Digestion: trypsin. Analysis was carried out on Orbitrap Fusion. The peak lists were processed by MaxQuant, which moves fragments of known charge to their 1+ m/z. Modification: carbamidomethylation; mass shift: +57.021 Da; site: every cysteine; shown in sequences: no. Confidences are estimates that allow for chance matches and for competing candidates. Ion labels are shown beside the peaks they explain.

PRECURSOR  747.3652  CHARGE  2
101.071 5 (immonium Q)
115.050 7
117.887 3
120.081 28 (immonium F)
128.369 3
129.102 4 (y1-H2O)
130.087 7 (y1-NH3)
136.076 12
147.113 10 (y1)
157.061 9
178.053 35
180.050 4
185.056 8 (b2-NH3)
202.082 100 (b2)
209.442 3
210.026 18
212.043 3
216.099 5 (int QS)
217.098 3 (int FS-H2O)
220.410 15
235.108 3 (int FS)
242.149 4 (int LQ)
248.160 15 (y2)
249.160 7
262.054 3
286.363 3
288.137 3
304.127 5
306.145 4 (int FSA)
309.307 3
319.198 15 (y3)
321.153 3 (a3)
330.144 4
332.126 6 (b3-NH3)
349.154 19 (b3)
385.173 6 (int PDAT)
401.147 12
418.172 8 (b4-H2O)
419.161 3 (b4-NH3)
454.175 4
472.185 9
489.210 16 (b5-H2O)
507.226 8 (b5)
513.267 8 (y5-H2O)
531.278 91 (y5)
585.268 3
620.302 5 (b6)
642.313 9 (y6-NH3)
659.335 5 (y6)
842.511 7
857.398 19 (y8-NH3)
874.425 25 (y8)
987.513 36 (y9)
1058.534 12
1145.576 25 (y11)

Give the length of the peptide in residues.
Its length is 14 residues.

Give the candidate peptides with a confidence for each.
#1 SNFSALQSQPDATK 99%

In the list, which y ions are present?
y1, y2, y3, y5, y6, y8, y9 and y11.

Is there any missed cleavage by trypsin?
No, none.